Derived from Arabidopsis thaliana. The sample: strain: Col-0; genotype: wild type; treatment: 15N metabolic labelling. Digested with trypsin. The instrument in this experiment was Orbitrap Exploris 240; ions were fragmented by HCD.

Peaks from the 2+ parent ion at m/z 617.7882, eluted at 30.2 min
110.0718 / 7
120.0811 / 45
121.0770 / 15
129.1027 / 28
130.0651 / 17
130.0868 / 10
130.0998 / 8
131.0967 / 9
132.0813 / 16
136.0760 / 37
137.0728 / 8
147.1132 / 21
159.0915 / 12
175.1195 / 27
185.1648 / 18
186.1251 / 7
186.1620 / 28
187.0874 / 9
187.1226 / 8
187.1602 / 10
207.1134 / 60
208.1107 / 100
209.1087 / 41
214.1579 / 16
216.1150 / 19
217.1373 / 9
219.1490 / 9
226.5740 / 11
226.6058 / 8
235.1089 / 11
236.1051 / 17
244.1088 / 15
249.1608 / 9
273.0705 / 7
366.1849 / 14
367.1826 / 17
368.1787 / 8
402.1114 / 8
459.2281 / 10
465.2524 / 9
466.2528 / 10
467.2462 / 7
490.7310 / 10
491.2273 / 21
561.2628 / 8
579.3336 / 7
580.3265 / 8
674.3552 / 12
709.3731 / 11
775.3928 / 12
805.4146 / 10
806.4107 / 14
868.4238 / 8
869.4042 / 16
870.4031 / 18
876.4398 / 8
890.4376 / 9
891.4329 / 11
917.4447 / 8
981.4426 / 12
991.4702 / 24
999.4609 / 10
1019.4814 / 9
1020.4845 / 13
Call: GWDTTIEEQR
Posterior probability: 90%
Modifications: none | Chemical formula: C52H79N15O20 | Monoisotopic mass: 1233.5626 Da | Precursor error: -0.6 ppm | Explained intensity: 14% | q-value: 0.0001 | Observed mass: 1233.562 Da
Annotated peaks: 159.0915: immonium W | 175.1195: y1 | 216.1150: a2 | 244.1088: b2 | 561.2628: y4 | 674.3552: y5 | 775.3928: y6 | 876.4398: y7 | 991.4702: y8